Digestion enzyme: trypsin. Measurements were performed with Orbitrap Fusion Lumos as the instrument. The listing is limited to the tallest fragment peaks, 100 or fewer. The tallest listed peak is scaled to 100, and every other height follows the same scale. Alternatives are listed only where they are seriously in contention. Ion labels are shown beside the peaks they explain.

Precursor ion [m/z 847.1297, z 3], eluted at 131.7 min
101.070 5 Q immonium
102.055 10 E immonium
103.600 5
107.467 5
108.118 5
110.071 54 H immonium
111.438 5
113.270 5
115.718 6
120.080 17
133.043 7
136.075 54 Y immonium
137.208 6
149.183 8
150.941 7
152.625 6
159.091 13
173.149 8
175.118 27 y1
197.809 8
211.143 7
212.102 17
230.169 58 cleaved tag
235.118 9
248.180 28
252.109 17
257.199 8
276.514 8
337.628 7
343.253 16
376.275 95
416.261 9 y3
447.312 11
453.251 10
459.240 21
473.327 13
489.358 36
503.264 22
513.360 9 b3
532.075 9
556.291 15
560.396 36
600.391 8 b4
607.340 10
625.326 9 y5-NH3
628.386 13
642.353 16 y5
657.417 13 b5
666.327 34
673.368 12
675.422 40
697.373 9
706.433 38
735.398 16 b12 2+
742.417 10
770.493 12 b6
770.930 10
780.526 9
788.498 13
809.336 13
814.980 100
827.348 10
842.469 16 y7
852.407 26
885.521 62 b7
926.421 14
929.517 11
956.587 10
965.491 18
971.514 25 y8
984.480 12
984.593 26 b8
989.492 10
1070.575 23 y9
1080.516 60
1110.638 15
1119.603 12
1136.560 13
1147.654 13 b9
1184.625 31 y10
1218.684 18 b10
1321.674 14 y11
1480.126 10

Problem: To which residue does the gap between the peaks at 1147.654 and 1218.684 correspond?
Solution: Gap: 71.030 | Match: alanine (A) | Residue mass: 71.037

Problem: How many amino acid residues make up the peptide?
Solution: Number of residues: 21.

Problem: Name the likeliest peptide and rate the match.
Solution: [+229.1629]-VALSGLDVYAHNVETVPELQR (confidence 0.99)

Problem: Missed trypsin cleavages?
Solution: No missed sites.

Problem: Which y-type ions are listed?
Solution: y1, y3, y5, y7, y8, y9, y10 and y11.

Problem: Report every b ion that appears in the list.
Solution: b3, b4, b5, b6, b7, b8, b9, b10 and b12.